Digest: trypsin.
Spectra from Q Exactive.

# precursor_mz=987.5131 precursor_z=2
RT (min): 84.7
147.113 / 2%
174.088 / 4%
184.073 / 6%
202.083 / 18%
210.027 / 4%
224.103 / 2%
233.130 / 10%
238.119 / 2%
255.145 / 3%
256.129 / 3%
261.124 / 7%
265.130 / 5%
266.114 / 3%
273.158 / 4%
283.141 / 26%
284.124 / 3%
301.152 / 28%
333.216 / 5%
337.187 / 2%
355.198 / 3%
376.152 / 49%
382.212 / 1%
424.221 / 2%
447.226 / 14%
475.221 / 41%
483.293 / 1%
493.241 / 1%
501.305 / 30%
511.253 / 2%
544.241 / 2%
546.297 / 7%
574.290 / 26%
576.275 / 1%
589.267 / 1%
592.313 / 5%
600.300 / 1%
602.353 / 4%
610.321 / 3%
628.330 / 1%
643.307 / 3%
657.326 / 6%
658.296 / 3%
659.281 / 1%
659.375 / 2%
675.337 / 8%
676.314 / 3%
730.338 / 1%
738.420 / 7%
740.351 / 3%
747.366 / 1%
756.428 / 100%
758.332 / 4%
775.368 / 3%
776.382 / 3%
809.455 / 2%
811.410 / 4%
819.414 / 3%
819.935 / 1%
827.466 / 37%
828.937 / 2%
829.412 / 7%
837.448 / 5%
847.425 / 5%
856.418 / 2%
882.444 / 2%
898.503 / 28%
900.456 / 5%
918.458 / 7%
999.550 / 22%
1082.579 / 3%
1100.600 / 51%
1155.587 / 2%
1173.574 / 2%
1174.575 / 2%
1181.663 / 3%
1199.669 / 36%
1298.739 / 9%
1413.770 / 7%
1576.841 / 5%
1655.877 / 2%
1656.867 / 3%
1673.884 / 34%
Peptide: NSVPYDVVTTAAPGTPASVK 99%
Molecular formula: C87H140N22O30 | Calculated monoisotopic mass: 1973.0106 Da | Intensity explained: 86% | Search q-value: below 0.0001
Annotated peaks:
147.11	y1
174.09	a2
184.07	b2-H2O
202.08	b2
233.13	PY-CO internal
238.12	PGT-H2O internal
256.13	PGT internal
261.12	PY internal
273.16	a3
283.14	b3-H2O
284.12	b3-NH3
301.15	b3
333.22	y3
355.20	PASV internal
376.15	PYD internal
424.22	PGTPA internal
447.23	SVPY internal
475.22	VPYD internal
483.29	y5-H2O
501.31	y5
511.25	PGTPAS internal
544.24	b5-NH3
574.29	PYDVV internal
602.35	y6
659.38	y7
675.34	PYDVVT internal
738.42	y8-H2O
747.37	a7
756.43	y8
758.33	b7-NH3
775.37	b7
809.46	y9-H2O
827.47	y9
828.94	y17-NH3++
837.45	y17++
856.42	b8-H2O
898.50	y10
999.55	y11
1100.60	y12
1181.66	y13-H2O
1199.67	y13
1298.74	y14
1413.77	y15
1576.84	y16
1655.88	y17-H2O
1656.87	y17-NH3
1673.88	y17